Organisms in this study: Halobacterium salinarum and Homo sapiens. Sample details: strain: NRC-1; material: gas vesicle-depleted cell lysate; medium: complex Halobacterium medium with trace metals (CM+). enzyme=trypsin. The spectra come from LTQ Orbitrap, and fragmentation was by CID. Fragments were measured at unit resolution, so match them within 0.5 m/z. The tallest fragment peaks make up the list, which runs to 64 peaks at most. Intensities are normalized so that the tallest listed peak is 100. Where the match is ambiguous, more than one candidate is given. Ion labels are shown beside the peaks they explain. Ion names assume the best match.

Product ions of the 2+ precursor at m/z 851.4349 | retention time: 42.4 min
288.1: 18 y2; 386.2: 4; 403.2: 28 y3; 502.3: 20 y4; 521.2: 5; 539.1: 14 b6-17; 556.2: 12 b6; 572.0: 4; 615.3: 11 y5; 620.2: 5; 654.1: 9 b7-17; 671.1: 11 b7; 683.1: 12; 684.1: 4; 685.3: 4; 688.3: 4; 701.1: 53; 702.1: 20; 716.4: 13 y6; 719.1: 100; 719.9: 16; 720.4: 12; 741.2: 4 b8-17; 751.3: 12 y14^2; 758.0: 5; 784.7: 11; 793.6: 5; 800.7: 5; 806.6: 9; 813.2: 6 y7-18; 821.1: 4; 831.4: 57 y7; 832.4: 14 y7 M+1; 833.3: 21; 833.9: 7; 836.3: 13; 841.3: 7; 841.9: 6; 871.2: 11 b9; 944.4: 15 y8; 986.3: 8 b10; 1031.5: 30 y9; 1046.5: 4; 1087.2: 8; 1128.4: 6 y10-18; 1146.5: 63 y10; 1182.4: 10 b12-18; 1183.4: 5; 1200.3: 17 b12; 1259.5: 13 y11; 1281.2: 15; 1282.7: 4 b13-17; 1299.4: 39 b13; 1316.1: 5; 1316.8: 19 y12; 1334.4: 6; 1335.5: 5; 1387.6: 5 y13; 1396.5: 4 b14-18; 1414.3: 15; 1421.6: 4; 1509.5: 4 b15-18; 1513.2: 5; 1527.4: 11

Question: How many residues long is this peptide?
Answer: Its length is 16 residues.

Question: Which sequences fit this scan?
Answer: AENAGLDSIDTLVDLR
P(correct): 0.99

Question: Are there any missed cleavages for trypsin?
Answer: None were missed.

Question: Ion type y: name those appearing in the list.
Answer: y2, y3, y4, y5, y6, y7, y8, y9, y10, y11, y12, y13 and y14.

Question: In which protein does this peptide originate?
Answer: Thermosome subunit beta (thsB, Q9HNI0, Halobacterium salinarum), residues 454 to 469.

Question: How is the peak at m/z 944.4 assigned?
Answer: You are looking at y8 at m/z 944.4, which corresponds to the last 8 residues (IDTLVDLR), charge 1+.